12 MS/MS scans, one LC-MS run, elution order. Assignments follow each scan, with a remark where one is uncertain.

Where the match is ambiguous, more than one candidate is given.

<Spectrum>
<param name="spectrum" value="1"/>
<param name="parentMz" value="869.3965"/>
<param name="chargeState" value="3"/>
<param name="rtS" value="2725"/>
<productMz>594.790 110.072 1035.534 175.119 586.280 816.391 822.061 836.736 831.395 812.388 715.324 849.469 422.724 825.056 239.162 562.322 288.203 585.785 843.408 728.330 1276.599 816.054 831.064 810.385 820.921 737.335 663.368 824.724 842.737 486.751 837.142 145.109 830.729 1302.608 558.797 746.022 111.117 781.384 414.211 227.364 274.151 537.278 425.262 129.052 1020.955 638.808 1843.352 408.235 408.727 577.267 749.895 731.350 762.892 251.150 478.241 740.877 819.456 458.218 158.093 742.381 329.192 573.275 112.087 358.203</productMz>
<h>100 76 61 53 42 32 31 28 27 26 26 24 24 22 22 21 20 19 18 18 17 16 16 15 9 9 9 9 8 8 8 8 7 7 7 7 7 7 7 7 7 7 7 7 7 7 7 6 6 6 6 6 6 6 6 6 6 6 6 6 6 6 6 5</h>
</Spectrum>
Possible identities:
#1 (itraq4)-ERREEQTDTS(ph)DGESVTHHIR (prob. 50%)
#2 (itraq4)-ERREEQTDT(ph)SDGESVTHHIR (prob. 45%)
Fragment assignments, assuming the first:
  110.072 immonium H
  112.087 immonium R-NH3
  145.109 cleaved tag
  158.093 y1-NH3+
  175.119 y1+
  251.150 internal HI
  274.151 b1+
  288.203 y2+
  358.203 b4++
  408.235 y3-NH3+
  414.211 b5-NH3++
  422.724 b5++
  425.262 y3+
  478.241 b6-NH3++
  486.751 b6++
  537.278 b7++
  562.322 y4+
  585.785 b8-H2O++
  586.280 b8-NH3++
  594.790 b8++
  663.368 y5+
  737.335 b11-H3PO4++
  836.736 p-H3PO4+++
  849.469 y7+
  1035.534 y9+

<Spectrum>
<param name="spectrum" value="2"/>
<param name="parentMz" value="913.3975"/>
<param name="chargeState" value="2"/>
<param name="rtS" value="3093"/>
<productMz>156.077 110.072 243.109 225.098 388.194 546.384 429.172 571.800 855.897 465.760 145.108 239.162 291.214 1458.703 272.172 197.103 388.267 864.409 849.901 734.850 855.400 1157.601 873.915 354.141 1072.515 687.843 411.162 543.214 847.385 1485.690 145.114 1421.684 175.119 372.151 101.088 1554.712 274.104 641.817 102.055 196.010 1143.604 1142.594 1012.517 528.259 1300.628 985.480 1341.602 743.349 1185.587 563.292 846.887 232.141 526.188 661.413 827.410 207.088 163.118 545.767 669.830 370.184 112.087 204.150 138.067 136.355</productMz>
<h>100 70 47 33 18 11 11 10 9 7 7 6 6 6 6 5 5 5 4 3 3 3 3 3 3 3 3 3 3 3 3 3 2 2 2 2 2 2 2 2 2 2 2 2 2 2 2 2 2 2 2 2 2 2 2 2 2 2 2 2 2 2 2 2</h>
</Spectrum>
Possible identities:
#1 (itraq4)-SSS(ph)PRGEASSLNGESH (prob. 80%)
#2 (itraq4)-SS(ph)SPRGEASSLNGESH (prob. 15%)
Fragment assignments, assuming the first:
  102.055 immonium E
  110.072 immonium H
  112.087 immonium R-NH3
  138.067 y1-H2O+
  145.108 cleaved tag
  156.077 y1+
  225.098 y2-H2O+
  232.141 b1+
  243.109 y2+
  274.104 internal GES
  354.141 y3-H2O+
  372.151 y3+
  388.194 b3-H3PO4+
  411.162 y4-H2O+
  429.172 y4+
  526.188 y5-NH3+
  543.214 y5+
  743.349 b14-H3PO4++
  827.410 b7-H3PO4+
  864.409 p-H3PO4++
  985.480 b9-H3PO4+
  1072.515 b10-H3PO4+
  1185.587 b11-H3PO4+

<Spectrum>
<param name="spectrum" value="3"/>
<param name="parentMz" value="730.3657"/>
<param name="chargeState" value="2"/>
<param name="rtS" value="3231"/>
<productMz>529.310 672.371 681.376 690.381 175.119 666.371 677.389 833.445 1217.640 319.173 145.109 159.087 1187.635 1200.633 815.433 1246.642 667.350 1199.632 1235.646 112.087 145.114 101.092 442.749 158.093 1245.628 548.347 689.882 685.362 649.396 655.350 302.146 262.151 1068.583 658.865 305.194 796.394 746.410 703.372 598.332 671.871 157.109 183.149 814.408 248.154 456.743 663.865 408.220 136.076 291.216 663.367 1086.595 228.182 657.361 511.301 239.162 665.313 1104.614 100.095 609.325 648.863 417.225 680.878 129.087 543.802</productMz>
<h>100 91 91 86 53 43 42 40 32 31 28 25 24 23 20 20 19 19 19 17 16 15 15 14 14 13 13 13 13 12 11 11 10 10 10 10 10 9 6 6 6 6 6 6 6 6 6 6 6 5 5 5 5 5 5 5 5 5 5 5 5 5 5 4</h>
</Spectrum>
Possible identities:
#1 (itraq4)-MK(itraq4)ESS(ph)PLGSR (prob. 99%)
Modifications: an iTRAQ 4-plex tag on the N-terminus, an iTRAQ 4-plex tag on K2 and phosphorylation on S5
Molecular formula: C52[13C]6H103N16[15N]2O21PS
Calculated mass: 1458.7146 Da
Mass error: +1.6 ppm
Bond coverage: 6 of 9
Order not fixed by the main ion series: M1-K2, S4-S5, P6-L7
Fragment assignments:
  112.087 immonium R-NH3
  145.109 cleaved tag
  157.109 y1-H2O+
  158.093 y1-NH3+
  175.119 y1+
  248.154 a1+
  262.151 y2+
  302.146 y3-NH3+
  319.173 y3+
  417.225 b5-H3PO4++
  511.301 y5-H2O+
  529.310 y5+
  543.802 y9-H3PO4++
  548.347 b2+
  598.332 y6-H3PO4+
  649.396 a3+
  677.389 b3+
  681.376 p-H3PO4++
  685.362 y7-H3PO4+
  746.410 b4-H2O+
  814.408 y8-H3PO4+
  833.445 b5-H3PO4+
  1086.595 y9-H3PO4+
  1187.635 b9-H3PO4+

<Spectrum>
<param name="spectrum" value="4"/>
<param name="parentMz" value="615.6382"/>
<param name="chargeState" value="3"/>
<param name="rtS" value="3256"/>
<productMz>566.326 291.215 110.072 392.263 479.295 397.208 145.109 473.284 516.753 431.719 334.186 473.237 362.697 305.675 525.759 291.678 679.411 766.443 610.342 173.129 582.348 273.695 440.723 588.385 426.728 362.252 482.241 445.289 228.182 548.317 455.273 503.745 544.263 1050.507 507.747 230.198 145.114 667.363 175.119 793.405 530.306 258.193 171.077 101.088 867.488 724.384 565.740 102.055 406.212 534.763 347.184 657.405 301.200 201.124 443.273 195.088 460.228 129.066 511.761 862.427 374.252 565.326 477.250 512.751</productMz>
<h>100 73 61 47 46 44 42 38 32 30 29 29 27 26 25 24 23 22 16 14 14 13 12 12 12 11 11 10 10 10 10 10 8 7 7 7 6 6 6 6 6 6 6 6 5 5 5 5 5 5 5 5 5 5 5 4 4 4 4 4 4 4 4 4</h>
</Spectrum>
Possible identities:
#1 (itraq4)-ISQHGGS(ph)STSLSSTK(itraq4) (prob. 55%)
#2 (itraq4)-ISQHGGSS(ph)TSLSSTK(itraq4) (prob. 40%)
Fragment assignments, assuming the first:
  110.072 immonium H
  145.109 cleaved tag
  173.129 internal SL-CO
  195.088 internal HG
  201.124 internal SL
  230.198 a1+
  258.193 b1+
  291.215 y1+
  305.675 b4++
  334.186 b5++
  362.697 b6++
  374.252 y2-H2O+
  392.263 y2+
  397.208 b7-H3PO4++
  440.723 b8-H3PO4++
  445.289 a3+
  455.273 b3-H2O+
  473.284 b3+
  479.295 y3+
  534.763 b10-H3PO4++
  548.317 y4-H2O+
  566.326 y4+
  582.348 a4+
  610.342 b4+
  667.363 b5+
  679.411 y5+
  724.384 b6+
  766.443 y6+
  793.405 b7-H3PO4+
  867.488 y7+

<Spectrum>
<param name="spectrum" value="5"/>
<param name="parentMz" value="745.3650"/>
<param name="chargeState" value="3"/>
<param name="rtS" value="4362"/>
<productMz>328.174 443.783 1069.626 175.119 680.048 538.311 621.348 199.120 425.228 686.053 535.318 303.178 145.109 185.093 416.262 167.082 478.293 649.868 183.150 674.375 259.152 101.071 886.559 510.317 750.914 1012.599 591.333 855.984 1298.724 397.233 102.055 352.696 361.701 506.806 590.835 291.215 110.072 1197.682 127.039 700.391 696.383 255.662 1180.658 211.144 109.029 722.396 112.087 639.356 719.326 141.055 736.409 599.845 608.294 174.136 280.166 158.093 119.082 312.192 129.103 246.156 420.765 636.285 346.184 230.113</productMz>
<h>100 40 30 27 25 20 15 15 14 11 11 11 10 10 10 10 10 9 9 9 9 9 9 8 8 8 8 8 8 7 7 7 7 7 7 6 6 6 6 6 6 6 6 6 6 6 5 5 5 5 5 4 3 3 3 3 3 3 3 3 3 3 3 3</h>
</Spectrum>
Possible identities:
#1 (itraq4)-GGS(ph)PLTTTQGGS(ph)PTK(itraq4)LQR (prob. 99%)
Modifications: an iTRAQ 4-plex tag on the N-terminus, phosphorylation on S3, phosphorylation on S12 and an iTRAQ 4-plex tag on K15
Molecular formula: C82[13C]6H154N26[15N]2O35P2
Calculated mass: 2233.0749 Da
Mass error: -0.8 ppm
Bond coverage: 6 of 17
Order not fixed by the main ion series: G1-G2, S3-L5, T6-S12, P13-K15
Fragment assignments:
  101.071 immonium Q
  112.087 immonium R-NH3
  145.109 cleaved tag
  158.093 y1-NH3+
  174.136 a1+
  175.119 y1+
  183.150 internal PL-CO
  211.144 internal PL
  230.113 internal TQ
  259.152 b2+
  303.178 y2+
  312.192 internal PLT
  328.174 b3-H3PO4+
  416.262 y3+
  425.228 b4-H3PO4+
  443.783 y6++
  478.293 y7-H3PO4++
  506.806 y8-H3PO4++
  535.318 y9-H3PO4++
  538.311 b5-H3PO4+
  608.294 a5+
  636.285 b5+
  639.356 b6-H3PO4+
  649.868 y11-H3PO4++
  700.391 y12-H3PO4++
  719.326 b6-H2O+
  750.914 y13-H3PO4++
  855.984 y15-H3PO4++
  886.559 y6+
  1012.599 y8-H3PO4+
  1069.626 y9-H3PO4+
  1197.682 y10-H3PO4+
  1298.724 y11-H3PO4+

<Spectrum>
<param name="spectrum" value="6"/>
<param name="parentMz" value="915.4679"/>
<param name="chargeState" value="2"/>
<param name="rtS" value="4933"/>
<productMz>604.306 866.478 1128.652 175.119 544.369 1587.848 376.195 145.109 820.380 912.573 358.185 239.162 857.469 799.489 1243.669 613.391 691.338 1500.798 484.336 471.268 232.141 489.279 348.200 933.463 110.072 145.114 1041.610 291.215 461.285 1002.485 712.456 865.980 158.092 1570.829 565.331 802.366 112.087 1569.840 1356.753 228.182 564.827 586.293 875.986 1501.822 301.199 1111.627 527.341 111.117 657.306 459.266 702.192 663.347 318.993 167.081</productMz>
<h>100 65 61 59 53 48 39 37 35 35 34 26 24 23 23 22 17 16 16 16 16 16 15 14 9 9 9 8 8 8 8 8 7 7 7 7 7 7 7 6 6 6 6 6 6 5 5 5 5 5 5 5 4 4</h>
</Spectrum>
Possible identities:
#1 (itraq4)-SGSLDSELSVS(ph)PK(itraq4)R (prob. 99%)
Modifications: an iTRAQ 4-plex tag on the N-terminus, phosphorylation on S11 and an iTRAQ 4-plex tag on K13
Molecular formula: C68[13C]6H129N20[15N]2O29P
Calculated mass: 1828.9175 Da
Mass error: +2.0 ppm
Bond coverage: 9 of 13
Order not fixed by the main ion series: G2-S3, S9-S11, P12-K13
Fragment assignments:
  112.087 immonium R-NH3
  145.109 cleaved tag
  158.092 y1-NH3+
  175.119 y1+
  232.141 b1+
  348.200 a3+
  358.185 b3-H2O+
  376.195 b3+
  461.285 a4+
  471.268 b4-H2O+
  489.279 b4+
  527.341 y3-NH3+
  544.369 y3+
  564.827 y9-H3PO4++
  565.331 y9-H3PO4++ M+1
  586.293 b5-H2O+
  604.306 b5+
  613.391 y4-H3PO4+
  663.347 a6+
  691.338 b6+
  712.456 y5-H3PO4+
  799.489 y6-H3PO4+
  802.366 b7-H2O+
  820.380 b7+
  866.478 p-H3PO4++
  912.573 y7-H3PO4+
  933.463 b8+
  1002.485 b9-H2O+
  1041.610 y8-H3PO4+
  1128.652 y9-H3PO4+
  1243.669 y10-H3PO4+
  1356.753 y11-H3PO4+

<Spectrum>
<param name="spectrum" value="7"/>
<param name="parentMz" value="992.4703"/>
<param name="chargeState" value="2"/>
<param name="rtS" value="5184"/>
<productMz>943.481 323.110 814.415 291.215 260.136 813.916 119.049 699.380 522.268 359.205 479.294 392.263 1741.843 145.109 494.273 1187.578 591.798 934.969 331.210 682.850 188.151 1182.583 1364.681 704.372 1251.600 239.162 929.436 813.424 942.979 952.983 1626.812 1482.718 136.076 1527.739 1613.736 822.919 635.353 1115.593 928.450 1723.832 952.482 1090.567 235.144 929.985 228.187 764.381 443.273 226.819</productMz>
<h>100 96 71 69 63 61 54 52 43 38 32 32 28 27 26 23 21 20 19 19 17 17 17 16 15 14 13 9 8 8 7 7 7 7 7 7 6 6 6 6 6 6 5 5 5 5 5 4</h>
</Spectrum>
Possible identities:
#1 (itraq4)-DVYLS(ph)PRDDGYSTK(itraq4) (prob. 99%)
Modifications: an iTRAQ 4-plex tag on the N-terminus, phosphorylation on S5 and an iTRAQ 4-plex tag on K14
Molecular formula: C78[13C]6H131N20[15N]2O31P
Calculated mass: 1982.9230 Da
Mass error: +1.5 ppm
Bond coverage: 10 of 13
Order not fixed by the main ion series: P6-R7, G10-Y11
Fragment assignments:
  136.076 immonium Y
  145.109 cleaved tag
  260.136 b1+
  291.215 y1+
  331.210 a2+
  359.205 b2+
  392.263 y2+
  479.294 y3+
  494.273 a3+
  522.268 b3+
  591.798 y9++
  635.353 b4+
  682.850 y11-H3PO4++
  699.380 y5+
  704.372 b5-H3PO4+
  764.381 y12-H3PO4++
  813.916 y13-H3PO4++
  814.415 y13-H3PO4++ M+1
  929.436 y7+
  943.481 p-H3PO4++
  1182.583 y9+
  1187.578 b9-H3PO4+
  1251.600 y10-H3PO4+
  1626.812 y13-H3PO4+

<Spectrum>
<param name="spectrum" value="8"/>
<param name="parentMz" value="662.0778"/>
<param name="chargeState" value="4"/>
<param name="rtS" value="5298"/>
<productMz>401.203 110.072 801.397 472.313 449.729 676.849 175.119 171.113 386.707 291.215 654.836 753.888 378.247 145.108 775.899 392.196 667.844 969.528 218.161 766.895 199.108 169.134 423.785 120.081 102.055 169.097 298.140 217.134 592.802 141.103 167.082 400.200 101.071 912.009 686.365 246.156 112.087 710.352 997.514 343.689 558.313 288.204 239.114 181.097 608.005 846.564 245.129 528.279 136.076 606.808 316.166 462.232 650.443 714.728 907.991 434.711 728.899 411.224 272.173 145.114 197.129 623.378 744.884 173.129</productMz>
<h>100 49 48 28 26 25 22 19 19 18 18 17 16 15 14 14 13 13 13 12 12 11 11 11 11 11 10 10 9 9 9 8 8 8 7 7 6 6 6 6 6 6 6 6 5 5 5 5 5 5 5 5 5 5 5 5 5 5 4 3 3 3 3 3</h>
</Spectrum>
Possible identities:
#1 (itraq4)-RAGEQDPVPTPAELTS(ph)PGRASER (prob. 85%)
#2 (itraq4)-RAGEQDPVPTPAELT(ph)SPGRASER (prob. 10%)
Modifications: an iTRAQ 4-plex tag on the N-terminus and phosphorylation on S16
Molecular formula: C104[13C]3H178N34[15N]O41P
Calculated mass: 2644.2728 Da
Mass error: +3.5 ppm
Bond coverage: 8 of 22
Order not fixed by the main ion series: R1-E4, P9-S16, P17-R19, A20-E22
Fragment assignments, assuming the first:
  101.071 immonium Q
  102.055 immonium E
  112.087 immonium R-NH3
  145.108 cleaved tag
  175.119 y1+
  298.140 internal PAE
  343.689 b5++
  386.707 y7++
  392.196 b6-H2O++
  401.203 b6++
  411.224 internal PAEL
  449.729 b7++
  462.232 y4+
  528.279 y10-H3PO4++
  558.313 b4+
  592.802 y11-H3PO4++
  676.849 y13-H3PO4++
  686.365 b5+
  775.899 y15-H3PO4++
  801.397 b6+
  969.528 a8+
  997.514 b8+

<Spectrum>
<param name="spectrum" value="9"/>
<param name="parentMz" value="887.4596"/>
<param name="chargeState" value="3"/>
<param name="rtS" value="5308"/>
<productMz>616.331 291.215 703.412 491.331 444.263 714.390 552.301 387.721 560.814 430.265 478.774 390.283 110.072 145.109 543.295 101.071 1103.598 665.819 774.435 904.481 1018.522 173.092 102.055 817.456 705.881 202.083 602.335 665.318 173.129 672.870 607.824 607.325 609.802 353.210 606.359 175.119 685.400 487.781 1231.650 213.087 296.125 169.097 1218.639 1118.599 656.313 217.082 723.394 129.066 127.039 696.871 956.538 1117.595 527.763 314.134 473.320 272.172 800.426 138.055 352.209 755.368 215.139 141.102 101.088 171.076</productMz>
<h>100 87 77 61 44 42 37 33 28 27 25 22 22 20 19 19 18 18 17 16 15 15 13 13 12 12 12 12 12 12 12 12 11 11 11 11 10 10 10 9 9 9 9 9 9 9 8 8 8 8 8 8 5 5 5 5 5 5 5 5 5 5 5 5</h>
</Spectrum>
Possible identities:
#1 (itraq4)-SK(itraq4)SNS(ph)LSEQLTVNSNPDTVK(itraq4) (prob. 90%)
Modifications: an iTRAQ 4-plex tag on the N-terminus, an iTRAQ 4-plex tag on K2, phosphorylation on S5 and an iTRAQ 4-plex tag on K20
Molecular formula: C100[13C]9H187N29[15N]3O42P
Calculated mass: 2659.3431 Da
Mass error: +5.2 ppm
Bond coverage: 12 of 19
Order not fixed by the main ion series: S1-N4, S5-Q9
Fragment assignments:
  101.071 immonium Q
  102.055 immonium E
  145.109 cleaved tag
  202.083 internal SN
  213.087 internal PD
  215.139 internal LT
  217.082 internal SE
  291.215 y1+
  296.125 internal PDT-H2O
  314.134 internal PDT
  352.209 y5++
  353.210 b4++
  387.721 b5-H3PO4++
  390.283 y2+
  444.263 b6-H3PO4++
  473.320 y3-H2O+
  487.781 b7-H3PO4++
  491.331 y3+
  527.763 b7-H2O++
  552.301 b8-H3PO4++
  606.359 y4+
  616.331 b9-H3PO4++
  656.313 b9-H2O++
  665.318 b9++
  665.819 b9++ M+1
  672.870 b10-H3PO4++
  685.400 y5-H2O+
  703.412 y5+
  723.394 b11-H3PO4++
  774.435 b5-H3PO4+
  800.426 y6-NH3+
  817.456 y6+
  904.481 y7+
  1018.522 y8+
  1103.598 b8-H3PO4+
  1117.595 y9+
  1118.599 y9+ M+1
  1218.639 y10+
  1231.650 b9-H3PO4+

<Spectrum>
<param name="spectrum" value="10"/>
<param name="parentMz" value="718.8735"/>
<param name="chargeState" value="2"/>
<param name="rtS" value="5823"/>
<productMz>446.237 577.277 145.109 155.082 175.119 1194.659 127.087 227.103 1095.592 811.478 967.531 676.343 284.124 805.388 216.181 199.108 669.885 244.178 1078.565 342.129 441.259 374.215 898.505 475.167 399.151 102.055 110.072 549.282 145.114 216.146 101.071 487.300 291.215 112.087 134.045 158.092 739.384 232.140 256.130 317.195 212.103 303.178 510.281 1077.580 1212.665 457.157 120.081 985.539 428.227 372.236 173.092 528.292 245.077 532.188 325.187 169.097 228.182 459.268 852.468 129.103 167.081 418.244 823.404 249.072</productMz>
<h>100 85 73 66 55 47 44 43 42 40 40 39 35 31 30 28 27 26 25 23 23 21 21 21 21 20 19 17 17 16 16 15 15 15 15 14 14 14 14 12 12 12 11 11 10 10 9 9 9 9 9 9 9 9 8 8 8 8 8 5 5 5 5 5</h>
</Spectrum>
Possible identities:
#1 (itraq4)-VQSS(ph)PNLLAAGR (prob. 70%)
#2 (itraq4)-VQS(ph)SPNLLAAGR (prob. 25%)
Fragment assignments, assuming the first:
  101.071 immonium Q
  112.087 immonium R-NH3
  145.109 cleaved tag
  158.092 y1-NH3+
  175.119 y1+
  216.181 a1+
  232.140 y2+
  244.178 b1+
  303.178 y3+
  325.187 internal PNL
  372.236 b2+
  374.215 y4+
  441.259 b3-H2O+
  459.268 b3+
  487.300 y5+
  528.292 b4-H3PO4+
  669.885 p-H3PO4++
  739.384 b6-H3PO4+
  811.478 y8+
  852.468 b7-H3PO4+
  967.531 y10-H3PO4+
  1095.592 y11-H3PO4+

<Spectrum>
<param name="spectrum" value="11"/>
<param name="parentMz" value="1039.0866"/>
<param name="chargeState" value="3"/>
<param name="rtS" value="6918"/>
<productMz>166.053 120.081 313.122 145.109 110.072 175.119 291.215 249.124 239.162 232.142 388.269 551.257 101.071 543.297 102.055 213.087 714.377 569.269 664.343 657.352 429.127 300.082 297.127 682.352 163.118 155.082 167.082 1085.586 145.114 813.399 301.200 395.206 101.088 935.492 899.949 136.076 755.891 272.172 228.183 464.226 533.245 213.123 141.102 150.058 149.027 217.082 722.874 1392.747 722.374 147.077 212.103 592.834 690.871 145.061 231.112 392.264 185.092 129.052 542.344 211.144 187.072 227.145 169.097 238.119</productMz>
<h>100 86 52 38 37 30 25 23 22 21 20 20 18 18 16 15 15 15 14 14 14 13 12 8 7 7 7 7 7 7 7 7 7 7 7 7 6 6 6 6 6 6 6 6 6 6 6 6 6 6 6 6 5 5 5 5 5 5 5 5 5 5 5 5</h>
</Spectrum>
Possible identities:
#1 (itraq4)-SYSSLMK(itraq4)VENM(ox)SSNQDGNDS(ph)DEFM(ox) (prob. 55%)
#2 (itraq4)-SYSSLMK(itraq4)VENM(ox)SS(ph)NQDGNDSDEFM(ox) (prob. 20%)
#3 (itraq4)-SYSSLMK(itraq4)VENM(ox)S(ph)SNQDGNDSDEFM(ox) (prob. 15%)
Fragment assignments, assuming the first:
  101.071 immonium Q
  102.055 immonium E
  120.081 immonium F
  136.076 immonium Y
  145.109 cleaved tag
  166.053 y1+
  232.142 b1+
  249.124 y2-CH4SO+
  313.122 y2+
  395.206 b2+
  464.226 b3-H2O+
  543.297 b7++
  551.257 b4-H2O+
  569.269 b4+
  592.834 b8++
  657.352 b9++
  664.343 b5-H2O+
  682.352 b5+
  714.377 b10++
  813.399 b6+
  1085.586 b7+

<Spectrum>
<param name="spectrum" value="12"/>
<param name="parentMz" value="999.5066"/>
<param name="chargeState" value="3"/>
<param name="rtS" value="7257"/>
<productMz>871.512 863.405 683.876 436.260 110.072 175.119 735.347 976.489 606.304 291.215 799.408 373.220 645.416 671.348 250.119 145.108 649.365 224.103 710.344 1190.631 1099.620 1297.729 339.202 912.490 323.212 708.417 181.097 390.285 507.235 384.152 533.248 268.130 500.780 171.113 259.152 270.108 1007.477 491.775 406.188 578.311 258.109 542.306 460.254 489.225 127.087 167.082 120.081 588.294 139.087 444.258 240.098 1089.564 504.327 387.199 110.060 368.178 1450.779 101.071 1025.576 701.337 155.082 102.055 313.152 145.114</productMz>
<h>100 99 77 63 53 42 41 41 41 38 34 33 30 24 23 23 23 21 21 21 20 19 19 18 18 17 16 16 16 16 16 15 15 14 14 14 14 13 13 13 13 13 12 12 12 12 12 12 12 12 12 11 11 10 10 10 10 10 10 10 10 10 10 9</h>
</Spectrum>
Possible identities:
#1 (itraq4)-NM(ox)TVEQLLTGSPTS(ph)PTVEPEK(itraq4)PTR (prob. 80%)
#2 (itraq4)-NM(ox)TVEQLLTGS(ph)PTSPTVEPEK(itraq4)PTR (prob. 15%)
Fragment assignments, assuming the first:
  101.071 immonium Q
  102.055 immonium E
  145.108 cleaved tag
  175.119 y1+
  240.098 internal EQ-H2O
  258.109 internal EQ
  259.152 b1+
  323.212 y4++
  373.220 y3+
  406.188 b2+
  436.260 y6++
  489.225 b3-H2O+
  491.775 y7-H2O++
  500.780 y7++
  507.235 b3+
  542.306 b4-CH4SO+
  578.311 a4+
  588.294 b4-H2O+
  606.304 b4+
  645.416 y4+
  649.365 y10++
  671.348 b5-CH4SO+
  683.876 y11-H3PO4++
  735.347 b5+
  799.408 b6-CH4SO+
  863.405 b6+
  871.512 y6+
  912.490 b7-CH4SO+
  976.489 b7+
  1025.576 b8-CH4SO+
  1089.564 b8+
  1099.620 y8+
  1190.631 b9+
  1297.729 y10+

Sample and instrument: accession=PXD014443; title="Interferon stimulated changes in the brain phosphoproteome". Sampled organism(s): Mus musculus. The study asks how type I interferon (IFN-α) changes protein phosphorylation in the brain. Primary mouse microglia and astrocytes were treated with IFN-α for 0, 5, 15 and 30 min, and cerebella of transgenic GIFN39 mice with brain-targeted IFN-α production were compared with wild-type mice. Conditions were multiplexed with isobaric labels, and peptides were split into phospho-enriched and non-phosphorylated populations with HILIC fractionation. Sample conditions: material: primary astrocytes; extract: singly phosphorylated peptides; fraction: 2. Enzyme used for proteolysis: trypsin. MS used: Q Exactive.